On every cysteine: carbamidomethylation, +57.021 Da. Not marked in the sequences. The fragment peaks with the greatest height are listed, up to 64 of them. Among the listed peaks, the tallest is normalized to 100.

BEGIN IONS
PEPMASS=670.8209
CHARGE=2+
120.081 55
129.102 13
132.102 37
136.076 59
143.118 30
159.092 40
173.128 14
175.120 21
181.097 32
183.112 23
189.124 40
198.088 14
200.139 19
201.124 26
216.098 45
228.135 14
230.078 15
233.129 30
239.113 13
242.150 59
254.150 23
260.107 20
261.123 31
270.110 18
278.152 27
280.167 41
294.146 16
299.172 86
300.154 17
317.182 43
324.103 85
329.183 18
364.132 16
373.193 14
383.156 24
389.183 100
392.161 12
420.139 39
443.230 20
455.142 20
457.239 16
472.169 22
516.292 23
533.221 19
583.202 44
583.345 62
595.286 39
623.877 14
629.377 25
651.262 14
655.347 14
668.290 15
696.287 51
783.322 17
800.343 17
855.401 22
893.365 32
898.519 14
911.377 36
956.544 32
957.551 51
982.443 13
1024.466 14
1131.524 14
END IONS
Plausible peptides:
  YCMQLSQIQGL 0.99
Molecular formula: C57H93N15O18S2 | Calculated mass: 1339.6264 Da | Intensity explained: 37% | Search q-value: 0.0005 | Measured neutral mass: 1339.627 Da | Termini: one end was not made by the enzyme | Order taken from the database: Y1-C2
Assigned peaks:
ion	m/z
y1	132.102
Y immonium	136.076
y2	189.124
y3-H2O	299.172
y3-NH3	300.154
y3	317.182
b2	324.103
internal-QLS	329.183
internal-MQL	373.193
internal-CMQ	420.139
b3	455.142
internal-QLSQ	457.239
internal-CMQL	533.221
b4	583.202
a5	668.290
b5	696.287
b6	783.322
b7-H2O	893.365
b7	911.377
b8	1024.466

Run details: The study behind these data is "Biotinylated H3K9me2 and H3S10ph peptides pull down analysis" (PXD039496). Sample origin: Mus musculus. The sample: strain: EGFP-SSC cell line; material: spermatogonial stem cell lysate; time: 48 h differentiation co-culture; extract: biotin-streptavidin peptide pull-down, on-bead digest. Protease used: trypsin. Which instrument? Orbitrap Fusion Lumos. The peak lists were processed by MaxQuant, which moves fragments of known charge to their 1+ m/z.